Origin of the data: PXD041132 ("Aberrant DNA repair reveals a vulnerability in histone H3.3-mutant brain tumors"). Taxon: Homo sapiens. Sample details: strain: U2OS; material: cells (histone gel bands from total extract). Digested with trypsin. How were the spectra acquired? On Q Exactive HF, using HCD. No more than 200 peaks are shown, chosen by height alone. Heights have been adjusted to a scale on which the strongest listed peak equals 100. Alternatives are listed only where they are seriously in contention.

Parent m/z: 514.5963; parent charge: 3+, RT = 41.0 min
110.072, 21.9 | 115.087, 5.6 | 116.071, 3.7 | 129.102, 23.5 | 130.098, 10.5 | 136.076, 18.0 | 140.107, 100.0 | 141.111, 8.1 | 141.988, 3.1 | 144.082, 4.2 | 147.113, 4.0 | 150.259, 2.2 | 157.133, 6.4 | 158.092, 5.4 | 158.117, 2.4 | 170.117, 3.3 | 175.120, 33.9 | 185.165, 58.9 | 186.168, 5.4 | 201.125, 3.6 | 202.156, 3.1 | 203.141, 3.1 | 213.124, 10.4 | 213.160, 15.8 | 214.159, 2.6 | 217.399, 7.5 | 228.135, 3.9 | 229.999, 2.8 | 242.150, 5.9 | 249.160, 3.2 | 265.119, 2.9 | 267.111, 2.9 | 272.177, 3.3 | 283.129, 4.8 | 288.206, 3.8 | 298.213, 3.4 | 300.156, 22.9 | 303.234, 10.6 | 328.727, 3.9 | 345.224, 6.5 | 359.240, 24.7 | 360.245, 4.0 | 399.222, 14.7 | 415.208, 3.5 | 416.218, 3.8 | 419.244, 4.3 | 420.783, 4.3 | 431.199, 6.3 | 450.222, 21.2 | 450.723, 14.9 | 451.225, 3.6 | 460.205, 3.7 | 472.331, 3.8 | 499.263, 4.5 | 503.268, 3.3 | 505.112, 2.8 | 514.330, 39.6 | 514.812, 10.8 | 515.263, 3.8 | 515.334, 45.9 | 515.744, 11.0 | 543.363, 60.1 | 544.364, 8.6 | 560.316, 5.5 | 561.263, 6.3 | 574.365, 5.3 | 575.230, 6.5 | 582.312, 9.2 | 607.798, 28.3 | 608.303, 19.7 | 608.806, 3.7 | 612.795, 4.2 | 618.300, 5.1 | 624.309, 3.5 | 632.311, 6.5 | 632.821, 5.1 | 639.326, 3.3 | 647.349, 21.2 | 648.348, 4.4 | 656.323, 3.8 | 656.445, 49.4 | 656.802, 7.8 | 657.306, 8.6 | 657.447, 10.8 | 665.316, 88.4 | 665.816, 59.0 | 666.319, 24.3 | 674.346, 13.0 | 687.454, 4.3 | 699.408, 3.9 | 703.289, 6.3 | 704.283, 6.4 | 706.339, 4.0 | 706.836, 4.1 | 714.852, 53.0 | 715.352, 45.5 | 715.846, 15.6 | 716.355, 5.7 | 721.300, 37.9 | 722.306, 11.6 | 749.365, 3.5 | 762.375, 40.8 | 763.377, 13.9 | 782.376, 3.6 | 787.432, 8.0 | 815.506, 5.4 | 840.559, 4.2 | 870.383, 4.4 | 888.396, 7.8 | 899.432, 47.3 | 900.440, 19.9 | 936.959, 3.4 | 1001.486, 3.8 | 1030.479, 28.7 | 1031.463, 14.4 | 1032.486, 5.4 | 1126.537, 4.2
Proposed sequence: IVDK(+56.03)MHDSNTGIR [high, 90%]
Modified residues: propionylation on K4
Chemical formula: C64H108N20O22S
Mass error: +0.2 ppm
Intensity explained: 49%
Bonds covered: 11 of 12
Taxon: Homo sapiens
Order taken from the database: N9-T10
Marked peaks: 110.072 imm H, 158.092 y1-NH3, 175.120 y1, 185.165 a2, 186.168 a2 M+1, 213.160 b2, 288.206 y2, 300.156 DK(+56.03) internal, 345.224 y3, 399.222 VDK(+56.03) internal, 431.199 DK(+56.03)M internal, 450.222 y8++, 450.723 y8++ M+1, 451.225 y8++ M+2, 560.316 y5, 607.798 y10++, 608.303 y10++ M+1, 608.806 y10++ M+2, 647.349 y6, 648.348 y6 M+1, 656.802 y11-NH3++, 657.306 y11-NH3++ M+1, 665.316 y11++, 665.816 y11++ M+1, 666.319 y11++ M+2, 706.339 y12-NH3++, 706.836 y12-NH3++ M+1, 714.852 y12++, 715.352 y12++ M+1, 762.375 y7, 763.377 y7 M+1, 899.432 y8, 900.440 y8 M+1, 1030.479 y9